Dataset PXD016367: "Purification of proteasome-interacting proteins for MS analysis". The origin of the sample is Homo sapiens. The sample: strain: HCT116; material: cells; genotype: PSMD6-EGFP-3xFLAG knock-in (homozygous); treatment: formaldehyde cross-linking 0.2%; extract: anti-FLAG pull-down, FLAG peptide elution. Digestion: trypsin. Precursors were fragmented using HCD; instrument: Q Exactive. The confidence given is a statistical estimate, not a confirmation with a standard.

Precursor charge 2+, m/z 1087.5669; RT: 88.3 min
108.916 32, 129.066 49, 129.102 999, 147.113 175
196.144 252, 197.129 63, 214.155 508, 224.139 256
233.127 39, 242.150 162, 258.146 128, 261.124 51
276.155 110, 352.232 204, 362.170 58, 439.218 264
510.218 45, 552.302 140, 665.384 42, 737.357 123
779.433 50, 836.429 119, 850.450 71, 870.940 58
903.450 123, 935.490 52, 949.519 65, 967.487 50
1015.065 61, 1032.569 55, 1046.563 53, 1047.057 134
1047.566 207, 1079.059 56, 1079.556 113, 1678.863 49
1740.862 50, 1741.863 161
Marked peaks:
129.102  y1-H2O
214.155  a2
439.218  y3
224.139  b2-H2O
352.232  b3-H2O
147.113  y1
242.150  b2
552.302  y4
258.146  y2-H2O
1079.556  y9-NH3
276.155  y2
850.450  y7
949.519  y8
362.170  internal PYT
1079.059  parent-NH3 2+
1032.569  y9-CH4SO
261.124  internal PY
779.433  y6
665.384  y5
233.127  internal PY-CO
Best match: QIKPYTLM[Oxidation]SM[Oxidation]VANLLYEK
Confidence in the match: very high, 99%
PTMs: oxidation on M8 and oxidation on M10 | Error: +1.4 ppm | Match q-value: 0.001 | Protein match: Proteasome subunit beta type-3 (PSMB3, P49720) | Position in protein: 81-98 | Measured neutral mass: 2173.119 Da | Residues whose order the peaks leave open: Q1-I2, K3-M10